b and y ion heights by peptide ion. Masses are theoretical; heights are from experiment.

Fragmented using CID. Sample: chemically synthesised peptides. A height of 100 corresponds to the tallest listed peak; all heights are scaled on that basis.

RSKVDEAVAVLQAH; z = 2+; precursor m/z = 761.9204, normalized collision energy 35
227.114	13	y2
244.140	1	b2
355.172	11	y3
369.219	44	y7(2+)
372.235	3	b3
443.243	7	b8(2+)
468.257	35	y4
469.259	10	y9(2+)
471.304	14	b4
478.762	14	b9(2+)
528.296	7	b10(2+)
567.325	23	y5
576.306	5	y11(2+)
584.838	8	b11(2+)
586.331	66	b5
638.362	37	y6
640.354	9	y12(2+)
648.867	20	b12(2+)
684.386	53	b13(2+)
715.373	16	b6
737.430	12	y7
786.410	14	b7
808.468	11	y8
885.479	46	b8
937.510	34	y9
956.516	33	b9
1052.537	6	y10
1055.584	58	b10
1151.605	4	y11
1168.668	49	b11
1279.700	4	y12
1296.727	54	b12
1366.733	20	y13
1367.764	100	b13

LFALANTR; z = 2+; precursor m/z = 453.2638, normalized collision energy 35
175.119	1	y1
261.160	38	b2
276.167	2	y2
287.669	1	y5(2+)
323.188	2	y6(2+)
332.197	23	b3
390.210	13	y3
396.722	4	y7(2+)
445.281	16	b4
461.247	34	y4
516.318	8	b5
574.331	26	y5
630.361	1	b6
645.368	100	y6
731.409	1	b7
792.436	4	y7

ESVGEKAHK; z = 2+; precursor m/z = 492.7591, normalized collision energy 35
147.113	2	y1
217.082	2	b2
242.156	2	y4(2+)
284.172	1	y2
306.677	1	y5(2+)
315.658	3	b6(2+)
316.150	1	b3
335.188	1	y6(2+)
355.209	1	y3
373.172	2	b4
384.722	2	y7(2+)
428.238	8	y8(2+)
483.304	100	y4
502.214	1	b5
612.346	2	y5
669.368	4	y6
701.346	1	b7
768.436	3	y7
838.405	7	b8
855.468	3	y8

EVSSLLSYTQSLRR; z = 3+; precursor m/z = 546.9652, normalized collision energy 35
166.114	1	y2(2+)
175.119	1	y1
222.656	1	y3(2+)
229.118	1	b2
266.172	1	y4(2+)
316.150	1	b3
330.201	1	y5(2+)
331.220	1	y2
380.725	3	y6(2+)
403.182	1	b4
444.304	1	y3
462.257	13	y7(2+)
505.773	61	y8(2+)
516.266	2	b5
531.336	4	y4
562.315	100	y9(2+)
618.857	35	y10(2+)
629.350	1	b6
662.373	22	y11(2+)
705.889	39	y12(2+)
716.383	1	b7
732.888	1	b13(2+)
755.423	16	y13(2+)
760.442	1	y6
879.446	1	b8
923.506	1	y7
980.494	1	b9
1010.538	1	y8
1108.552	1	b10
1195.584	1	b11

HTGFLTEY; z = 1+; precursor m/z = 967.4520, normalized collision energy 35
296.135	1	b3
311.124	1	y2
412.171	5	y3
443.204	13	b4
525.255	2	y4
556.288	35	b5
657.336	22	b6
672.324	2	y5
729.345	5	y6
786.378	100	b7
830.393	9	y7

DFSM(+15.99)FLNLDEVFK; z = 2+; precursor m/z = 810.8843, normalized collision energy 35
263.103	2	b2
294.181	20	y2
350.135	5	b3
375.705	2	y6(2+)
393.250	11	y3
489.269	4	y8(2+)
497.170	23	b4
522.292	22	y4
636.321	13	y10(2+)
637.319	51	y5
644.238	42	b5
679.837	92	y11(2+)
750.403	38	y6
753.371	41	y12(2+)
757.323	55	b6
864.446	100	y7
871.365	12	b7
977.530	69	y8
984.450	22	b8
1099.476	10	b9
1124.599	81	y9
1228.519	8	b10
1271.634	10	y10
1327.588	13	b11
1358.666	8	y11
1474.656	12	b12
1505.734	1	y12

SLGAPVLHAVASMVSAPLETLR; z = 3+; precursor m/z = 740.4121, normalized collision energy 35
258.145	1	b3
288.203	1	y2
316.192	1	y5(2+)
329.182	1	b4
364.719	3	y6(2+)
388.227	1	b8(2+)
389.251	2	y3
400.237	2	y7(2+)
426.235	1	b5
443.753	1	y8(2+)
473.279	1	b10(2+)
493.287	2	y9(2+)
508.798	2	b11(2+)
518.293	3	y4
525.303	1	b6
552.314	5	b12(2+)
558.808	1	y10(2+)
602.324	3	y11(2+)
617.834	19	b13(2+)
631.377	3	y5
638.387	1	b7
667.368	44	b14(2+)
687.376	1	y13(2+)
710.884	18	b15(2+)
728.430	100	y6
746.403	1	b16(2+)
775.446	1	b8
791.424	1	y15(2+)
794.929	1	b17(2+)
799.467	23	y7
846.483	1	b9
847.967	1	y16(2+)
851.471	1	b18(2+)
886.499	44	y8
897.501	1	y17(2+)
915.993	4	b19(2+)
945.552	5	b10
946.027	5	y18(2+)
966.517	2	b20(2+)
981.546	1	y19(2+)
985.568	18	y9
1010.056	2	y20(2+)
1016.589	3	b11
1023.059	1	b21(2+)
1066.598	1	y21(2+)
1103.621	2	b12
1116.608	1	y10
1203.640	1	y11
1234.661	2	b13
1274.677	1	y12
1333.730	1	b14
1373.746	1	y13
1420.762	1	b15
1491.799	1	b16

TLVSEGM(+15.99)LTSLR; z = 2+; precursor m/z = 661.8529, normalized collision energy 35
215.139	17	b2
288.203	12	y2
314.207	16	b3
375.235	45	y3
397.215	4	y7(2+)
401.239	6	b4
461.737	3	y8(2+)
476.283	23	y4
505.253	8	y9(2+)
530.282	15	b5
554.787	100	y10(2+)
587.304	10	b6
589.367	15	y5
611.329	8	y11(2+)
734.339	7	b7
736.402	10	y6
793.424	50	y7
847.423	13	b8
922.466	20	y8
948.471	28	b9
1009.498	89	y9
1035.503	4	b10
1108.567	33	y10
1148.587	7	b11
1221.651	1	y11

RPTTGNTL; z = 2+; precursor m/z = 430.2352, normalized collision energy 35
132.102	8	y1
233.150	12	y2
254.161	11	b2
257.143	1	b5(2+)
314.164	1	b6(2+)
347.193	2	y3
355.209	17	b3
364.688	100	b7(2+)
404.214	4	y4
456.257	5	b4
505.262	2	y5
513.278	2	b5
606.309	5	y6
627.321	21	b6
703.362	1	y7
728.369	46	b7

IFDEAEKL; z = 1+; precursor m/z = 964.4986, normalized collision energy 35
376.187	16	b3
389.239	9	y3
460.277	23	y4
505.229	14	b4
576.266	38	b5
589.319	40	y5
704.346	31	y6
705.309	100	b6
833.404	56	b7
851.415	28	y7

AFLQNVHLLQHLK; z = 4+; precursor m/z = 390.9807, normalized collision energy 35
133.090	1	y3(3+)
147.113	1	y1
175.776	1	y4(3+)
199.132	1	y3(2+)
219.113	7	b2
251.166	1	y6(3+)
260.197	1	y2
263.161	1	y4(2+)
296.852	1	y7(3+)
319.703	1	y5(2+)
329.875	1	y8(3+)
332.197	1	b3
367.889	1	y9(3+)
376.245	1	y6(2+)
397.256	1	y3
405.716	1	b7(2+)
410.575	5	y10(3+)
434.575	1	b11(3+)
444.774	1	y7(2+)
448.270	100	y11(3+)
460.255	1	b4
462.259	1	b8(2+)
472.270	1	b12(3+)
494.309	1	y8(2+)
497.293	9	y12(3+)
518.801	1	b9(2+)
525.314	1	y4
551.330	7	y9(2+)
574.298	1	b5
615.359	3	y10(2+)
638.398	1	y5
651.359	1	b11(2+)
671.901	1	y11(2+)
673.367	1	b6
745.436	1	y12(2+)
751.482	1	y6
810.426	1	b7
888.541	1	y7
923.510	1	b8